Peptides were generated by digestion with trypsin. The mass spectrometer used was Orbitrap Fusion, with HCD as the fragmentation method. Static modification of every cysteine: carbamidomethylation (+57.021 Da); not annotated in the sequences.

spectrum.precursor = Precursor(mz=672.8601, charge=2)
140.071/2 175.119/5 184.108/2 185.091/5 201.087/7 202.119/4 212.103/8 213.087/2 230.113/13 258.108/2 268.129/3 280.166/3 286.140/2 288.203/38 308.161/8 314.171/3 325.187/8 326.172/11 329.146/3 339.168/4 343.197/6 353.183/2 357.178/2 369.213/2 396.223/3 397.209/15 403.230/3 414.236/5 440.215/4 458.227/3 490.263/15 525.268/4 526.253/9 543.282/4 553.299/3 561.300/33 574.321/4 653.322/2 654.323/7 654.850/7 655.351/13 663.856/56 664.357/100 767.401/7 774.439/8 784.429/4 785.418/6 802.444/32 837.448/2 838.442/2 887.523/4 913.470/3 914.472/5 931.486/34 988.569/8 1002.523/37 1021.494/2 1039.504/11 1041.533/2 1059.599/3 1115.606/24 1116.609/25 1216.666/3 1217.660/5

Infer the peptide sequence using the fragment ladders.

Converting the precursor at m/z 672.8601 (2+) to neutral mass gives 1343.706 Da.

y-ion series, C-terminus onward, starting at 19.018 (water plus a proton):
y1 175.119: +156.101 = R
y2 288.203: +113.084 = L/I
y3 403.230: +115.027 = D
y4 490.263: +87.033 = S
y5 561.300: +71.037 = A
y7 802.444: +241.144 = a gap that fits L/I + Q (order open)
y8 931.486: +129.042 = E
y9 1002.523: +71.037 = A
y10 1115.606: +113.083 = L/I
The whole peptide (MH+) lies 229.11 above the last y ion, matching a gap that fits Q + T (order open)

Here is the b series, read from the N-terminus and starting from a proton (1.007):
b2 230.113: +229.106 = a gap that fits Q + T (order open)
b3 343.197: +113.084 = L/I
b4 414.236: +71.039 = A
b5 543.282: +129.046 = E

What the steps support is {229.106}LAE{241.144}ASDLR; they leave the rest open. Mass does not tell L from I, so L stands for either.

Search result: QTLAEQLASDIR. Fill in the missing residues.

QT weighs 229.106, for the gap of 229.106.
QL weighs 241.143, for the gap of 241.144.
The whole peptide comes to 1343.704 Da, against 1343.706 measured.

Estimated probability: 99%
Peaks accounted for: 175.119 -> y1, 201.087 -> int(AE), 202.119 -> a2, 212.103 -> b2-H2O, 213.087 -> b2-NH3, 230.113 -> b2, 258.108 -> int(EQ), 288.203 -> y2, 314.171 -> int(LAE), 325.187 -> b3-H2O, 326.172 -> b3-NH3, 329.146 -> int(AEQ), 343.197 -> b3, 396.223 -> b4-H2O, 397.209 -> b4-NH3, 403.230 -> y3, 414.236 -> b4, 490.263 -> y4, 525.268 -> b5-H2O, 526.253 -> b5-NH3, 543.282 -> b5, 561.300 -> y5, 653.322 -> b6-H2O, 663.856 -> parent-H2O^2, 767.401 -> b7-NH3, 785.418 -> y7-NH3, 802.444 -> y7, 837.448 -> b8-H2O, 913.470 -> y8-H2O, 931.486 -> y8, 1002.523 -> y9, 1039.504 -> b10-H2O, 1115.606 -> y10, 1116.609 -> y10 iso1